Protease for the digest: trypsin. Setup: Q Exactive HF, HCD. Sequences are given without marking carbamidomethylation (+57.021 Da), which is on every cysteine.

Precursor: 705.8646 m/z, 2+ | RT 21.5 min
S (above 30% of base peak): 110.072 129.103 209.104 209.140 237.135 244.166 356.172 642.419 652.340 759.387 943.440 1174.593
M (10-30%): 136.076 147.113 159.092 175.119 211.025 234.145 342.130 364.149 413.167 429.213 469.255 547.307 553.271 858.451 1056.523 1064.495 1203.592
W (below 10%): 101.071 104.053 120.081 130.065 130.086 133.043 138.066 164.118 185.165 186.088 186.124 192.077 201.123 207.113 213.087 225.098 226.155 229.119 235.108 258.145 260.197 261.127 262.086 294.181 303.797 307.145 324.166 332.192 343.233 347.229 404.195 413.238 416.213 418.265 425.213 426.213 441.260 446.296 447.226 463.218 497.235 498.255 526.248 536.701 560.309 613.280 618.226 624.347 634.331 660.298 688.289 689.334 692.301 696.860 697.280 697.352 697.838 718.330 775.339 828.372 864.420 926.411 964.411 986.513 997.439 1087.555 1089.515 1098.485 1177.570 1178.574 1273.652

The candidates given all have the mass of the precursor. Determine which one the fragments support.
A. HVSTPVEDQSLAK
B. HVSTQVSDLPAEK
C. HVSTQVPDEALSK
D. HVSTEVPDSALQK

C, HVSTQVPDEALSK.

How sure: firm
Matched peaks: 147.113 [y1]; 234.145 [y2]; 347.229 [y3]; 418.265 [y4]; 547.307 [y5]; 759.387 [y7]; 858.451 [y8]; 986.513 [y9]; 1087.555 [y10]; 1174.593 [y11]; 1273.652 [y12]; 237.135 [b2]; 324.166 [b3]; 425.213 [b4]; 553.271 [b5]; 652.340 [b6]; 864.420 [b8]; 497.235 [b9^2+]; 1064.495 [b10]; 129.103 [y1-18]; 130.086 [y1-17]; 634.331 [b6-18]; 209.140 [a2]; 624.347 [a6]; 696.860 [prec-18^2+]; 697.352 [prec-17^2+]; 201.123 [int(LS)]; 213.087 [int(PD)]; 342.130 [int(PDE)]; 413.167 [int(PDEA)]; 416.213 [int(VSTQ)]; 526.248 [int(PDEAL)]; 613.280 [int(PDEALS)]; 101.071 [immonium Q]; 110.072 [immonium H]